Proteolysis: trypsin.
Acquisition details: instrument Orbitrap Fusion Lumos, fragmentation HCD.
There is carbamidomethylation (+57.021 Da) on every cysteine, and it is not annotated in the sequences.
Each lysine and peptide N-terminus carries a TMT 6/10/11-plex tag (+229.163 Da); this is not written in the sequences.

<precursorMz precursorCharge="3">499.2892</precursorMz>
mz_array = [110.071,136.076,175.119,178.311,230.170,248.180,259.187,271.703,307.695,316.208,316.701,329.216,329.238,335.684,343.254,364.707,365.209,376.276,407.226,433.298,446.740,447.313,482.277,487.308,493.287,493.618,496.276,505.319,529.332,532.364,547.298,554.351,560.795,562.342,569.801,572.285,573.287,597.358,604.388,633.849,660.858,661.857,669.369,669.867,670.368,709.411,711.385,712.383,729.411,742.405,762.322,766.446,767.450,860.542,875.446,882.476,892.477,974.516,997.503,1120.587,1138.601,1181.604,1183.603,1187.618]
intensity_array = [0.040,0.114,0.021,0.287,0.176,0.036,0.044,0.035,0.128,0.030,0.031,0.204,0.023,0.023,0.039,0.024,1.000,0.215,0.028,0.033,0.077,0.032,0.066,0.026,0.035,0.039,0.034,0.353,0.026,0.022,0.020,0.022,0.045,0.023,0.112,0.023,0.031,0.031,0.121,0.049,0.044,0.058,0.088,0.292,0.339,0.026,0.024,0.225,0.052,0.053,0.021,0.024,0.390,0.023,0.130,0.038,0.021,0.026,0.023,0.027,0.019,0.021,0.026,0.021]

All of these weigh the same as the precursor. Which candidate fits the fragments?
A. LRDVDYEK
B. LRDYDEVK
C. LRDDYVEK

C. Matching the b and y ions to the spectrum gives 9 for A, 10 for B and 15 for C.

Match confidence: near certain
Interpreted peaks:
136.076: imm. Y
230.170: tag ion
307.695: b3++
343.254: b1
365.209: b4++
376.276: y1
446.740: b5++
487.308: y2-H2O
493.287: parent-H2O+++
493.618: parent-NH3+++
496.276: b6++
505.319: y2
560.795: b7++
597.358: b3-NH3
604.388: y3
712.383: b4-NH3
729.411: b4
767.450: y4
875.446: b5-NH3
882.476: y5
892.477: b5
974.516: b6-NH3
997.503: y6
1120.587: b7